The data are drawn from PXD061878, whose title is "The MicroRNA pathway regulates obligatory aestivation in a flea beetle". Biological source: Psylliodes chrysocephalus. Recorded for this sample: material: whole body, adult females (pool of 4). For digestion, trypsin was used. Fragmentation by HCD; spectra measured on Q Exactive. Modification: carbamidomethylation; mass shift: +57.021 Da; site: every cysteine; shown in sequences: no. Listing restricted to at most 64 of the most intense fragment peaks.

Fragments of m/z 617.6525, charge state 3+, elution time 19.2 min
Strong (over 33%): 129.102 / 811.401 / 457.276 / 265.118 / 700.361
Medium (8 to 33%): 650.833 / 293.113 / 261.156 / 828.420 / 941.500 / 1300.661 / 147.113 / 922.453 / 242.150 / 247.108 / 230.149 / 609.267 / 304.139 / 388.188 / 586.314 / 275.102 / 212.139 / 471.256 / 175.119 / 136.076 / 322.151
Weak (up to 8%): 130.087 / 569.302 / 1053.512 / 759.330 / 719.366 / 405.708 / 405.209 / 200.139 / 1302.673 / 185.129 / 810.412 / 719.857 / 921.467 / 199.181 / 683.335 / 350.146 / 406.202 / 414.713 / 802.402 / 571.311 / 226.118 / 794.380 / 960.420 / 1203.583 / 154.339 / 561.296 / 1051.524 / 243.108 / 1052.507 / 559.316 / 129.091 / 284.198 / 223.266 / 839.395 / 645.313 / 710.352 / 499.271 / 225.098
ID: TKPSHPPTSEMVNNAIK
ID confidence: highly likely, 90%
PTMs: none
Matched intensity: 43%
Backbone bonds with an ion: 6 of 16
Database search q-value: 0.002
Protein: H15 domain-containing protein (PSYICH_LOCUS8053, A0A9P0CQA8)
Protein's organism: Psylliodes chrysocephalus
Order taken from the database: T1-K2, P3-S4, P7-V12, N13-I16
Peak assignments: y1-H2O (129.102), y1-NH3 (130.087), y1 (147.113), b2-H2O (212.139), b2 (230.149), internal-PSH-H2O (304.139), internal-PSH (322.151), y5 (559.316), y12^2+ (650.833), y13-H2O^2+ (710.352), y13^2+ (719.366), y15-H2O^2+ (802.402), y15^2+ (811.401), b8-H2O (828.420), y11 (1203.583), y12 (1300.661)